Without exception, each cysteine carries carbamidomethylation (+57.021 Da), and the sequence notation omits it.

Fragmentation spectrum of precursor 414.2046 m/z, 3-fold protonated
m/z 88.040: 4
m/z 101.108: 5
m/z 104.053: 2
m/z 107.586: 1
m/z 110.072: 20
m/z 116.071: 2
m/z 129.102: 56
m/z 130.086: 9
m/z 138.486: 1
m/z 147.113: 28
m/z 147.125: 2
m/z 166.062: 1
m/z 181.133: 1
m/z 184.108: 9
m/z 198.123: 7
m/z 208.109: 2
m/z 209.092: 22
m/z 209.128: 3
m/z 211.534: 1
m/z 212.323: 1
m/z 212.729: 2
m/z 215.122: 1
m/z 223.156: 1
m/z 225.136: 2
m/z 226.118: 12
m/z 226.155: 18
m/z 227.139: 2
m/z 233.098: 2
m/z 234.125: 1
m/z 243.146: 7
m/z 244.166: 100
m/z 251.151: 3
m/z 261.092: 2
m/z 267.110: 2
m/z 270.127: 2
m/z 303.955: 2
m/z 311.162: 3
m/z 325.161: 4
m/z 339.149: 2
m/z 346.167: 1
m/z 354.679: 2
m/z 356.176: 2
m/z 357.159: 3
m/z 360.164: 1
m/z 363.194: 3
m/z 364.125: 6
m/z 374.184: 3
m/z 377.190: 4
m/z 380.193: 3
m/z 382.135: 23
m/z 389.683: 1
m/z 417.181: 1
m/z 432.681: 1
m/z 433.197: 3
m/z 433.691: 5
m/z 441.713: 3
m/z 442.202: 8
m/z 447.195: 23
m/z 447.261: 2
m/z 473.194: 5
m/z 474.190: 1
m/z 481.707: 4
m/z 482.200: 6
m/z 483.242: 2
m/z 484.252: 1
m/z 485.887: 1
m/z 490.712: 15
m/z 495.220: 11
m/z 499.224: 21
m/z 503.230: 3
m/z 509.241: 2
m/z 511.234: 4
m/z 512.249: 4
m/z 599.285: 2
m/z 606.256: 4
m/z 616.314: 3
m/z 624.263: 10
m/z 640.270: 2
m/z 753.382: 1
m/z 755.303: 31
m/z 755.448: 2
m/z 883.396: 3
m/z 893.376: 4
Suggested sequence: NKMEIHEDPK, secure
Formula: C52H85N15O18S
Calculated monoisotopic mass: 1239.5918 Da
Precursor mass error: +0.2 ppm
Matched intensity: 65%
Bonds covered: 8 of 9
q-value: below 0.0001
Organism: Mus musculus
Observed mass: 1239.592 Da
Peak identities:
88.040 D immonium
101.108 K immonium
104.053 M immonium
110.072 H immonium
129.102 y1-H2O+
130.086 y1-NH3+
147.113 y1+
223.156 int(IH-CO)
225.136 b2-H2O+
226.118 b2-NH3+
226.155 y2-H2O+
227.139 y2-NH3+
233.098 int(ME-CO)
243.146 b2+
244.166 y2+
251.151 int(IH)
261.092 int(ME)
267.110 int(HE)
356.176 b3-H2O+
357.159 b3-NH3+
364.125 int(HED-H2O)
374.184 b3+
377.190 b6++
380.193 int(EIH)
382.135 int(HED)
433.197 b7-NH3++
441.713 b7++
490.712 b8-NH3++
495.220 int(IHED)
499.224 b8++
503.230 b4+
511.234 int(MEIH)
599.285 b5-NH3+
616.314 b5+

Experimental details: The specimen is from Mus musculus. Proteolysis: trypsin. MS2 spectra: HCD, acquired on Q Exactive HF.